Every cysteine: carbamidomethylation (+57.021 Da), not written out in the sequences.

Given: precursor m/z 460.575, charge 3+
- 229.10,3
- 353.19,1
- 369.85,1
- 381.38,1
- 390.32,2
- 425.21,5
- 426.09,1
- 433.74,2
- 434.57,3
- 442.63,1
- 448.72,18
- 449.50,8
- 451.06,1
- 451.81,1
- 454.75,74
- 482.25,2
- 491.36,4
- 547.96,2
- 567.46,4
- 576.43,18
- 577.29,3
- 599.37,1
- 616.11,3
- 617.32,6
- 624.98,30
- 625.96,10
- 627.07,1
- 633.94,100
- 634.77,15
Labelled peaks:
- y7^2+, 434.57
- y8^2+, 491.36
- y10^2+, 576.43
- y11^2+, 633.94
- b2, 229.10
- b7^2+, 390.32
- b11^2+, 617.32
- y7-H2O^2+, 425.21
- y10-H2O^2+, 567.46
- y11-H2O^2+, 624.98
- p-H2O^3+, 454.75
Proposed sequence: IN[Deamidated]GLNEHFAVHK
Certainty: 0.98
Modifications: deamidation on N2
Monoisotopic mass: 1378.6993 Da
Cleavages seen: 6 of 11
Source protein: Small ribosomal subunit protein uS15 (rpsO, A0A0U2MFP4)
Species: Eubacterium limosum

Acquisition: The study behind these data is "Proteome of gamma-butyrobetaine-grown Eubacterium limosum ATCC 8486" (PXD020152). Origin (species): Eubacterium limosum. Sample details: strain: ATCC 8486; genome: CP019962.1; material: cells; treatment: gamma-butyrobetaine as growth substrate; dose: 50 mM; medium: defined anaerobic low salt medium. Digestion was done with trypsin. The peptides were measured on Orbitrap Fusion. Fragment masses are of low resolution, good to about 0.5 m/z.